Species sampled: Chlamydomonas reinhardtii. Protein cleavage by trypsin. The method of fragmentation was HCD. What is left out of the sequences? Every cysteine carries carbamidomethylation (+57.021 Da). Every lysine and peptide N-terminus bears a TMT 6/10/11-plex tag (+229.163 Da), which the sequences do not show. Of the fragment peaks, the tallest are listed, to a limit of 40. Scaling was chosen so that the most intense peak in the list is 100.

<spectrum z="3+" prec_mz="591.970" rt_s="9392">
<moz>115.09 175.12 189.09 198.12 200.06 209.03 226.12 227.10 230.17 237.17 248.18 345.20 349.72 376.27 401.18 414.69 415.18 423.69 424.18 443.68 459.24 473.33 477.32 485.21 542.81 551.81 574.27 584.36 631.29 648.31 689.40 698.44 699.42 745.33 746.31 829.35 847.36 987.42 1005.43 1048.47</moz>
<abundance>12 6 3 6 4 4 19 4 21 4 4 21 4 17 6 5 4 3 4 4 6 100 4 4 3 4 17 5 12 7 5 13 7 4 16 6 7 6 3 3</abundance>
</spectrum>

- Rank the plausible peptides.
  DGGDGN(deam)TASAPQPK
Certainty: 0.98

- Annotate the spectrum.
  y1	376.27
y2	473.33
y2++	237.17
y4	698.44
y4++	349.72
b1	345.20
b3	459.24
b4	574.27
b5	631.29
b6	746.31
b7	847.36
b9	1005.43
y3-NH3	584.36
b7-H2O	829.35
b9-H2O	987.42
int. PQ-CO	198.12
int. PQ	226.12
intact tag	230.17

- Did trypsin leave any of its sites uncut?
  Missed sites: 0.

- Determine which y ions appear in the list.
  y1, y2 and y4.